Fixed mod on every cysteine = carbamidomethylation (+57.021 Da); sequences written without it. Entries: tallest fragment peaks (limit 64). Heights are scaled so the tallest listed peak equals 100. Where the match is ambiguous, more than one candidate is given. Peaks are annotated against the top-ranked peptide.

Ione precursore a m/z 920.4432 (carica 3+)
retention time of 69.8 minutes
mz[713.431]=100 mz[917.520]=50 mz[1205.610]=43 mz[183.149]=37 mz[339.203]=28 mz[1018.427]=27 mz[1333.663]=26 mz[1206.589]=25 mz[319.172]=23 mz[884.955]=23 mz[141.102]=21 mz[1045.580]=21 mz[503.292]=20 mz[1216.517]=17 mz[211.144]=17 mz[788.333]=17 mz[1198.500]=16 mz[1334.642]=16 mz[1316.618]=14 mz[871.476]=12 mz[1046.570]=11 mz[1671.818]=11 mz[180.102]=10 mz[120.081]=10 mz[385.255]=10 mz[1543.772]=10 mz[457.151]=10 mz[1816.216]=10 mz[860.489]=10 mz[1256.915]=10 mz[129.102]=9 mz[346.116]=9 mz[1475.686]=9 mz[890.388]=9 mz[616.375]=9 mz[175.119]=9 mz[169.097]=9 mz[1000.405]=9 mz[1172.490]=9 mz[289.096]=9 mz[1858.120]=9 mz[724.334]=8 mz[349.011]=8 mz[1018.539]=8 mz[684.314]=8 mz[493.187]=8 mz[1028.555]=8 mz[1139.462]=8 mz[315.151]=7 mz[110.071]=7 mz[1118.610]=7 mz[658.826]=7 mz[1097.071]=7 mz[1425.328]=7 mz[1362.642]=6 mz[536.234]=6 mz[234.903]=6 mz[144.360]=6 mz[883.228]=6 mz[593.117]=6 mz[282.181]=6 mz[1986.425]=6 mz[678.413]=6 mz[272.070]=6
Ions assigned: 175.119 y1+ | 319.172 y3+ | 503.292 y5+ | 616.375 y6+ | 713.431 y7+ | 860.489 y8+ | 917.520 y9+ | 1045.580 y10+ | 1205.610 y11+ | 1333.663 y12+ | 788.333 b6+ | 1018.427 b8+ | 1216.517 b10+ | 1028.555 y10-NH3+ | 658.826 y12-NH3++ | 1000.405 b8-H2O+ | 1198.500 b10-H2O+ | 183.149 internal PI-CO | 211.144 internal PI | 282.181 internal PLA | 289.096 internal QC | 339.203 internal PIQ | 346.116 internal CQG | 493.187 internal CQGF | 684.314 internal PIQCQG | 110.071 immonium H | 120.081 immonium F
Ranked matches:
* LM[+15.9949]DQHFTEPTPIQCQGFPLALSGR (90%)
Modifications: oxidation on M2 | Molecular formula: C121H187N33O37S2 | Error: -4.7 ppm | Bond coverage: 13 of 23 | Protein: Probable ATP-dependent RNA helicase DDX17 (DDX17, Q92841) | Position in protein: 186-209 | Species: Homo sapiens | Stretches of unproven order: L1-F6, T7-E8, P9-T10, P11-I12, A20-L21, S22-G23

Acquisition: Sampled organism(s): Homo sapiens. Fragmentation technique: HCD.